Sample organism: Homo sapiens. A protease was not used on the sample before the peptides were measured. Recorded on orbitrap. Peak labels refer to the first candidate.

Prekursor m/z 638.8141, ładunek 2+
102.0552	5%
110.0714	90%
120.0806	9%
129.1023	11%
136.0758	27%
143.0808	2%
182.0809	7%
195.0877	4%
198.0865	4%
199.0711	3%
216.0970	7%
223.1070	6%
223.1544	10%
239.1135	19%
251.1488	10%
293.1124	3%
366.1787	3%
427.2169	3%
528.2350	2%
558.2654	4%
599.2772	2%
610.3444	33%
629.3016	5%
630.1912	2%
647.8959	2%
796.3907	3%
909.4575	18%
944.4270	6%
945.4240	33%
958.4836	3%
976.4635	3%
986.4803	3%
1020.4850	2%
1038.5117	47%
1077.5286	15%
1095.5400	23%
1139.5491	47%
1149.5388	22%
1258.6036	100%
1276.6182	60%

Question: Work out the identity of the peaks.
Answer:
mz,ion
182.08,y_1 +Y
796.39,y_6
909.46,y_7 +L
1038.51,y_8 +E
1139.55,y_9 +T
239.11,b_2 +HT
427.22,b_7++
1095.54,b_9 +LE
293.11,y_2-H2O
1020.49,y_8-H2O
1077.53,b_9-H2O
1276.62,p
102.06,Imm-E
110.07,Imm-H
136.08,Imm-Y

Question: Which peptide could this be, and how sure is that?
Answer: HTELERSLEY 0.99

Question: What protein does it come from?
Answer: Dephospho-CoA kinase domain-containing protein (DCAKD, Q8WVC6), residues 193 to 202.